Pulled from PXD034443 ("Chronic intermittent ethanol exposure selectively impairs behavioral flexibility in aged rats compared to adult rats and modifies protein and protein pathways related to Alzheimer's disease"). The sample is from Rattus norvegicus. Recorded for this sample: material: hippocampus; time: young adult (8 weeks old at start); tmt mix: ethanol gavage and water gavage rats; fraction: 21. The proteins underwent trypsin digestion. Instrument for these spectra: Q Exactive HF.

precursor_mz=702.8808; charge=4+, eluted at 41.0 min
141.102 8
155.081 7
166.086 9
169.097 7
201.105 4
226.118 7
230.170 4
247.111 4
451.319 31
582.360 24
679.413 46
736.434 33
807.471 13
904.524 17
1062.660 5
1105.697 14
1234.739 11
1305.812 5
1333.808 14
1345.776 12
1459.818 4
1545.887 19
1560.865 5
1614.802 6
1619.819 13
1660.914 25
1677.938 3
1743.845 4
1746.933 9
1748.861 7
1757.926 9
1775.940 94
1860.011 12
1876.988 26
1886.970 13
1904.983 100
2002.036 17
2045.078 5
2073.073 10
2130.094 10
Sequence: [TMTpro]-K[TMTpro]RPDEVPDDDEPAGPMK[TMTpro]
Conf.: 99%
Calculated monoisotopic mass: 2807.4945 Da | Bonds covered: 12 of 16 | Precursor neutral mass: 2807.494 Da
Matched peaks: internal PA-CO at 141.102 | internal GP at 155.081 | internal PA at 169.097 | internal PAG at 226.118 | y1 at 451.319 | y2 at 582.360 | y3 at 679.413 | y4 at 736.434 | y5 at 807.471 | y6 at 904.524 | b4 at 1105.697 | b5 at 1234.739 | a6 at 1305.812 | b6 at 1333.808 | b8 at 1545.887 | b9 at 1660.914 | b10-H2O at 1757.926 | b10 at 1775.940 | a11 at 1876.988 | b11-H2O at 1886.970 | b11 at 1904.983 | b12 at 2002.036 | a13 at 2045.078 | b13 at 2073.073 | b14 at 2130.094